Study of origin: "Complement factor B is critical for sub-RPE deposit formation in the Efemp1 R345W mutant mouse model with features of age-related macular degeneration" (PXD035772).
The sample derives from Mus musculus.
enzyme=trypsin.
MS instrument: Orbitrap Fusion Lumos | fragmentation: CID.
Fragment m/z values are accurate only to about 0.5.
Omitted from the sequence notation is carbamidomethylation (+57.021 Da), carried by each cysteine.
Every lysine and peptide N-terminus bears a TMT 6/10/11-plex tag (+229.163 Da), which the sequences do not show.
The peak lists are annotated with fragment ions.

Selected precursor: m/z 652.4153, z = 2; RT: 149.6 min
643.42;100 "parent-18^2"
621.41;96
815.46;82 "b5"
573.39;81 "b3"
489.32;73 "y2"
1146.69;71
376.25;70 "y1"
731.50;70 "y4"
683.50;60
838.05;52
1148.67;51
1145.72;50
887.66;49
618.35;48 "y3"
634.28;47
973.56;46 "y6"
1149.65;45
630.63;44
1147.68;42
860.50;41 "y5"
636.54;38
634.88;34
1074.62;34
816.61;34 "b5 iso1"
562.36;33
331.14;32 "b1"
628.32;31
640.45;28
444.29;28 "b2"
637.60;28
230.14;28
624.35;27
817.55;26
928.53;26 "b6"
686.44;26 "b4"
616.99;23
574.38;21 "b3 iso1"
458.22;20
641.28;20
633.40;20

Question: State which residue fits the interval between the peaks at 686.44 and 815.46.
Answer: The difference is 129.02, which corresponds to glutamate (E), residue mass 129.04.

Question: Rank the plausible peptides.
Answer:
- TLELELK (prob. 0.99)

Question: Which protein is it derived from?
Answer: Centrosomal protein of 290 kDa (Cep290, Q6A078), residues 1312 to 1318.

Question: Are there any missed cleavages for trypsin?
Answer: No.

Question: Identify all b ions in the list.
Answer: b1, b2, b3, b4, b5 and b6.